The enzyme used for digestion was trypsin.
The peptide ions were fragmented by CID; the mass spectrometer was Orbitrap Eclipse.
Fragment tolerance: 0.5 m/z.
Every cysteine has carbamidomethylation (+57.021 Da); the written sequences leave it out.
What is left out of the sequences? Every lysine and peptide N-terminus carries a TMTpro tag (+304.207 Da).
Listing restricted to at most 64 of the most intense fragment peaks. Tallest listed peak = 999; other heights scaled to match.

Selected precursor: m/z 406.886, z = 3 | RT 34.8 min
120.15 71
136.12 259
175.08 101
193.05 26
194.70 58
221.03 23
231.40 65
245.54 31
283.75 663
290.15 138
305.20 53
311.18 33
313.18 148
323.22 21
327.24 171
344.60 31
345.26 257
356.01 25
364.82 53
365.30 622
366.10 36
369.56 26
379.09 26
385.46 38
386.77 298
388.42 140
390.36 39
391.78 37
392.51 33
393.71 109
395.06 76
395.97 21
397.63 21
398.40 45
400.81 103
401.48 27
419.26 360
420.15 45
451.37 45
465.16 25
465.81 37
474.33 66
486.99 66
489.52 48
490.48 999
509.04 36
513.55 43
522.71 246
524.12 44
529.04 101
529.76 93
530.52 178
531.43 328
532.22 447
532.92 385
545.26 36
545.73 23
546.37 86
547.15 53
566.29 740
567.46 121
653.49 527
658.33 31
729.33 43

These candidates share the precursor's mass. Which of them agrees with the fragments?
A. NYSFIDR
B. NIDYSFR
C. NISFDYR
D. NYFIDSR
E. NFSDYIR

NFSDYIR, choice E.

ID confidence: 0.85
Fragment ions: 120.15 immonium F; 136.12 immonium Y; 175.08 y(1); 283.75 y(4)(2+); 327.24 y(5)(2+); 400.81 y(6)(2+); 419.26 b(1); 420.15 b(1) M+1; 451.37 y(3); 522.71 b(6)(2+); 566.29 y(4) or b(2); 653.49 b(3) or y(5)